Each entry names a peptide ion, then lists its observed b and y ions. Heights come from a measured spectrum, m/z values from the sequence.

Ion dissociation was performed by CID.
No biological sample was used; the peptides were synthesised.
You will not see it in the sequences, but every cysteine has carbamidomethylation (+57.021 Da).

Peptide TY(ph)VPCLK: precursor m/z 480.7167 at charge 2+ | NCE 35
x=147.113 y=1 = y1
x=260.197 y=2 = y2
x=345.085 y=100 = b2
x=420.228 y=4 = y3
x=444.153 y=54 = b3
x=517.280 y=97 = y4
x=616.349 y=98 = y5
x=701.236 y=4 = b5
x=814.320 y=5 = b6
x=859.378 y=11 = y6

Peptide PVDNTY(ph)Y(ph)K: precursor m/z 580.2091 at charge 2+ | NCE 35
x=197.128 y=15 = b2
x=312.155 y=26 = b3
x=390.142 y=11 = y2
x=424.635 y=2 = y5^2
x=426.198 y=12 = b4
x=482.148 y=5 = y6^2
x=527.246 y=21 = b5
x=531.683 y=35 = y7^2
x=633.172 y=19 = y3
x=734.220 y=25 = y4
x=770.276 y=3 = b6
x=848.263 y=38 = y5
x=963.290 y=100 = y6
x=1013.305 y=21 = b7
x=1062.358 y=27 = y7

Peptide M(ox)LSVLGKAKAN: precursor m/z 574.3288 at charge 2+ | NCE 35
x=204.098 y=8 = y2
x=261.127 y=44 = b2
x=332.193 y=10 = y3
x=348.159 y=13 = b3
x=351.219 y=3 = y7^2
x=400.753 y=3 = y8^2
x=403.230 y=18 = y4
x=444.269 y=18 = y9^2
x=447.227 y=13 = b4
x=472.784 y=21 = b9^2
x=500.811 y=5 = y10^2
x=508.302 y=100 = b10^2
x=531.325 y=10 = y5
x=560.311 y=21 = b5
x=588.346 y=67 = y6
x=617.333 y=3 = b6
x=701.430 y=69 = y7
x=745.428 y=8 = b7
x=800.499 y=31 = y8
x=816.465 y=18 = b8
x=887.531 y=59 = y9
x=944.560 y=26 = b9
x=1015.597 y=13 = b10

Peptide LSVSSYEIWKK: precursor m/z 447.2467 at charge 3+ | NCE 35
x=201.123 y=12 = b2
x=287.689 y=2 = y4^2
x=433.742 y=1 = y6^2
x=461.287 y=1 = y3
x=477.258 y=5 = y7^2
x=520.774 y=22 = y8^2
x=570.308 y=80 = y9^2
x=574.371 y=1 = y4
x=597.314 y=3 = b10^2
x=613.824 y=100 = y10^2

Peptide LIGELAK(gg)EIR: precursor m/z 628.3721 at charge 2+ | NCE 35
x=227.175 y=13 = b2
x=284.197 y=5 = b3
x=288.203 y=14 = y2
x=365.714 y=4 = y5^2
x=413.239 y=25 = b4
x=417.246 y=28 = y3
x=420.253 y=3 = b7^2
x=422.256 y=12 = y6^2
x=486.777 y=16 = y7^2
x=515.288 y=100 = y8^2
x=526.324 y=14 = b5
x=541.316 y=7 = b9^2
x=571.830 y=74 = y9^2
x=597.361 y=22 = b6
x=659.383 y=51 = y4
x=730.421 y=71 = y5
x=839.499 y=22 = b7
x=843.505 y=51 = y6
x=968.541 y=11 = b8
x=972.547 y=8 = y7
x=1029.569 y=76 = y8
x=1081.625 y=25 = b9
x=1142.653 y=1 = y9

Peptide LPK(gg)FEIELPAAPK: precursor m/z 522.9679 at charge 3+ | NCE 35
x=227.145 y=5 = b3^2
x=242.150 y=27 = y5^2
x=244.166 y=8 = y2
x=298.692 y=9 = y6^2
x=300.679 y=1 = b4^2
x=315.203 y=3 = y3
x=363.213 y=3 = y7^2
x=365.200 y=6 = b5^2
x=386.240 y=4 = y4
x=419.755 y=15 = y8^2
x=421.742 y=31 = b6^2
x=453.282 y=7 = b3
x=483.293 y=100 = y5
x=484.277 y=30 = y9^2
x=486.263 y=57 = b7^2
x=542.805 y=32 = b8^2
x=557.811 y=2 = y10^2
x=591.332 y=3 = b9^2
x=596.377 y=34 = y6
x=600.350 y=3 = b4
x=626.850 y=4 = b10^2
x=662.369 y=12 = b11^2
x=678.880 y=8 = y11^2
x=710.895 y=8 = b12^2
x=725.419 y=32 = y7
x=727.406 y=15 = y12^2
x=729.393 y=16 = b5
x=838.503 y=3 = y8
x=842.477 y=10 = b6
x=971.520 y=13 = b7
x=1084.604 y=4 = b8

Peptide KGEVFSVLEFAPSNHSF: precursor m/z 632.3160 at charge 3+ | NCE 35
x=344.656 y=18 = y6^2
x=380.175 y=4 = y7^2
x=390.177 y=1 = y3
x=414.235 y=2 = b4
x=430.747 y=2 = b8^2
x=453.709 y=6 = y8^2
x=495.269 y=4 = b9^2
x=504.220 y=2 = y4
x=518.230 y=3 = y9^2
x=561.303 y=3 = b5
x=568.803 y=21 = b10^2
x=574.772 y=2 = y10^2
x=591.252 y=5 = y5
x=604.322 y=56 = b11^2
x=652.848 y=2 = b12^2
x=688.305 y=100 = y6
x=747.404 y=4 = b7
x=759.342 y=12 = y7
x=790.891 y=1 = y14^2
x=821.915 y=3 = b15^2
x=860.488 y=4 = b8
x=865.431 y=7 = b16^2
x=906.410 y=6 = y8
x=989.530 y=10 = b9
x=1035.453 y=1 = y9
x=1136.599 y=4 = b10
x=1207.636 y=7 = b11

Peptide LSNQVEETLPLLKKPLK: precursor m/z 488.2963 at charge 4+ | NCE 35
x=201.123 y=2 = b2
x=243.176 y=3 = y4^2
x=384.269 y=3 = y10^3
x=427.283 y=5 = y11^3
x=443.225 y=40 = b4
x=468.834 y=23 = y8^2
x=470.297 y=15 = y12^3
x=503.320 y=3 = y13^3
x=525.376 y=19 = y9^2
x=542.293 y=22 = b5
x=575.900 y=43 = y10^2
x=584.021 y=7 = y15^3
x=602.024 y=2 = b16^3
x=613.440 y=3 = y5
x=640.421 y=100 = y11^2
x=671.336 y=6 = b6
x=704.942 y=70 = y12^2
x=754.477 y=2 = y13^2
x=800.378 y=2 = b7
x=901.426 y=1 = b8

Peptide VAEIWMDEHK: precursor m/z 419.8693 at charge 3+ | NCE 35
x=142.589 y=10 = y2^2
x=171.113 y=16 = b2
x=300.155 y=5 = b3
x=330.145 y=2 = y5^2
x=413.239 y=5 = b4
x=479.726 y=11 = y7^2
x=528.241 y=8 = y4
x=544.247 y=100 = y8^2
x=556.247 y=1 = b9^2
x=579.766 y=90 = y9^2
x=599.319 y=2 = b5
x=659.282 y=6 = y5
x=845.361 y=5 = y6